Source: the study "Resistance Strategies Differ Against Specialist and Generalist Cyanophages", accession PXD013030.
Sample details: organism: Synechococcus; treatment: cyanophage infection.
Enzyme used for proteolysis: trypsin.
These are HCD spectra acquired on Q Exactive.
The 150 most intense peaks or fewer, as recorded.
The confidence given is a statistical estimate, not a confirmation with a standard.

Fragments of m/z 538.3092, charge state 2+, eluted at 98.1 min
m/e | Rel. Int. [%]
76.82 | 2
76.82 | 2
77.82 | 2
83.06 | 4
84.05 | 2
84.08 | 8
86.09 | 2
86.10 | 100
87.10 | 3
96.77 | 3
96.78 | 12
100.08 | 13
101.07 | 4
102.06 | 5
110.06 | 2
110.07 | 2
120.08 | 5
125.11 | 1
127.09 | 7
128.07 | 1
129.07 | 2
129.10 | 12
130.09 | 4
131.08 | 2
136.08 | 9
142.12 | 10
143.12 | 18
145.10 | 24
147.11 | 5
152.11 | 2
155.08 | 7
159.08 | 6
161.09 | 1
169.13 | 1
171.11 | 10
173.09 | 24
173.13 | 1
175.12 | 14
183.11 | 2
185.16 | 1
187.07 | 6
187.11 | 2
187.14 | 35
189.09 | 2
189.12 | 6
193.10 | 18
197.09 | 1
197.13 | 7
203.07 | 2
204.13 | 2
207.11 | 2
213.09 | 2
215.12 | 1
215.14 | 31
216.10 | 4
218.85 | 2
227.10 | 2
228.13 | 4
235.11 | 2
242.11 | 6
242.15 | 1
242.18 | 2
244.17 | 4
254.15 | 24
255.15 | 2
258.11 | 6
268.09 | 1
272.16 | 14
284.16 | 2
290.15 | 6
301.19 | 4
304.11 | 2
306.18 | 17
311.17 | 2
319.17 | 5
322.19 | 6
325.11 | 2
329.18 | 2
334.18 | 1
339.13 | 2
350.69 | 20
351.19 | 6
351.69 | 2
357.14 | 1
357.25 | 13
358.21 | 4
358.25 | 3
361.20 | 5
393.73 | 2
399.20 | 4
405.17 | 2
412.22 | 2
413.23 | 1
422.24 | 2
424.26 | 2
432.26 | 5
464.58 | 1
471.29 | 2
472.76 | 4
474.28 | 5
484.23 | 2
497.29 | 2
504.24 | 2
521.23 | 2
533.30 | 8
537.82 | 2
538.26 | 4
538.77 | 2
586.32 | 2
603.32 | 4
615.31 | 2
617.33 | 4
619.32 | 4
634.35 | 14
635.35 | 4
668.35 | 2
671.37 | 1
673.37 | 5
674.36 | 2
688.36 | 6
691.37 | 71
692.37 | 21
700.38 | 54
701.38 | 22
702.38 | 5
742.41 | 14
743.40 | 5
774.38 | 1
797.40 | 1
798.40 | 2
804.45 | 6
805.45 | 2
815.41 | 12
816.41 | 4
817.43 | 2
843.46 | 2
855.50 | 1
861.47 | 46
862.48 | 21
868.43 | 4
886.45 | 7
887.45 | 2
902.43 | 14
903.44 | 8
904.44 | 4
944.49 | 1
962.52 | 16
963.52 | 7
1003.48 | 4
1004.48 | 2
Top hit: ITGIGTTLSGR
Conf.: very high
Calculated monoisotopic mass: 1074.6033 Da | Intensity explained: 48% | Cleavages seen: 9 of 10 | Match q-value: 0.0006
Fragment matches:
86.10 → imm(L/I)
87.10 → imm(L/I) isotope
131.08 → int. TG-CO
143.12 → int. GI-CO
159.08 → int. TG
171.11 → int. GI
175.12 → y(1)
187.14 → a(2)
197.13 → b(2)-H2O
215.12 → y(2)-NH3
215.14 → b(2)
228.13 → int. GIG
244.17 → a(3)
254.15 → b(3)-H2O
255.15 → b(3)-H2O isotope
272.16 → b(3)
319.17 → y(3)
329.18 → int. TGIG
393.73 → y(8)-H2O++
422.24 → y(9)-H2O++
424.26 → b(5)-H2O
432.26 → y(4)
472.76 → y(10)-H2O++
533.30 → y(5)
617.33 → y(6)-NH3
634.35 → y(6)
635.35 → y(6) isotope
673.37 → y(7)-H2O
674.36 → y(7)-H2O isotope
691.37 → y(7)
692.37 → y(7) isotope
804.45 → y(8)
805.45 → y(8) isotope
843.46 → y(9)-H2O
861.47 → y(9)
862.48 → y(9) isotope
962.52 → y(10)
963.52 → y(10) isotope